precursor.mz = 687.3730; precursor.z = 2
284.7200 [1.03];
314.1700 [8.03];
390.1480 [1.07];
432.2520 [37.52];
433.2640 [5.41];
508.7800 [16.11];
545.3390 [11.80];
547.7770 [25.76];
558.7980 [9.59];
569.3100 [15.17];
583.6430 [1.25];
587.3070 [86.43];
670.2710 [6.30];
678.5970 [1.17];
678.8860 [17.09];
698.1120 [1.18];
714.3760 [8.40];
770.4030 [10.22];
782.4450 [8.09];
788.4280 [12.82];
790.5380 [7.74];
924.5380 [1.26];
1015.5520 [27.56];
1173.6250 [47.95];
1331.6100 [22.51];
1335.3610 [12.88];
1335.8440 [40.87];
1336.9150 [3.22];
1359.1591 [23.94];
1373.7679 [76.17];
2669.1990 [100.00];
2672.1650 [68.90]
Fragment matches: y3 = 432.2520; y4 = 545.3390; y10++ = 558.7980; y11++ = 587.3070; b8 = 714.3760; y6-H2O = 770.4030; y6 = 788.4280; y9 = 1015.5520; y11 = 1173.6250
Match: SIGTGGIQDLKER - 99%
Molecular formula: C57H100N18O21
Precursor mass error: +0.3 ppm
Share of listed intensity explained: 35%
Protein match: Exocyst complex component 5 (EXOC5, O00471)
Protein's organism: Homo sapiens
Residues whose order the peaks leave open: S1-I2, G5-I7, K11-R13

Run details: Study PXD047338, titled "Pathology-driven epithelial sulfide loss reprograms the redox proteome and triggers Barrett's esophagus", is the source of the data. Source organism: Homo sapiens. Sample conditions: material: esophageal biopsy. Proteins were subjected to digestion with trypsin. The mass spectrometer used for acquisition was timsTOF Pro 2.